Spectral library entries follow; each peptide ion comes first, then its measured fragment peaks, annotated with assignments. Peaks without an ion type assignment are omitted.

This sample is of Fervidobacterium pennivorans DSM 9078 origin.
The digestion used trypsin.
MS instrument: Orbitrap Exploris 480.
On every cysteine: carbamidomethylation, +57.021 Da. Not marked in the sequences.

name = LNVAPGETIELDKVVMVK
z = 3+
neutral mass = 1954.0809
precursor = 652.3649
# mass/charge|Int.|Ion
129.1015|2804|y1-H2O
130.0856|2527|y1-NH3
147.1120|6030|y1
200.1388|1721|a2
211.1069|944|b2-NH3
228.1331|10000|b2
246.1795|4062|y2
310.1738|664|b3-NH3
327.2004|2507|b3
377.2216|801|y3
770.9199|749|y14-NH3^2
779.4288|5161|y14^2
814.9449|1967|y15^2
931.5620|849|y8
1060.5923|1780|y9
1274.7313|1122|y11
END
How sure: 99%

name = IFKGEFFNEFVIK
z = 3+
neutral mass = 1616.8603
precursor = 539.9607
# mass/charge|Int.|Ion
120.0807|10000|imm(F)
129.1021|4995|y1-H2O
130.0861|1017|y1-NH3
147.1127|2195|y1
233.1646|814|a2
244.0931|495|int. NE
247.1433|294|int. FV
260.1965|1412|y2
261.1595|298|b2
276.1708|579|int. FK
277.1183|377|int. EF
359.2652|464|y3
391.1604|925|int. FNE
462.2370|659|int. FKGE
490.2300|448|int. NEFV
506.3310|623|y4
635.3755|703|y5
722.3851|683|b6
732.3988|318|y6-NH3
749.4194|1247|y6
896.4841|341|y7
1212.5892|346|y10-NH3
1229.6121|593|y10
END
How sure: 99%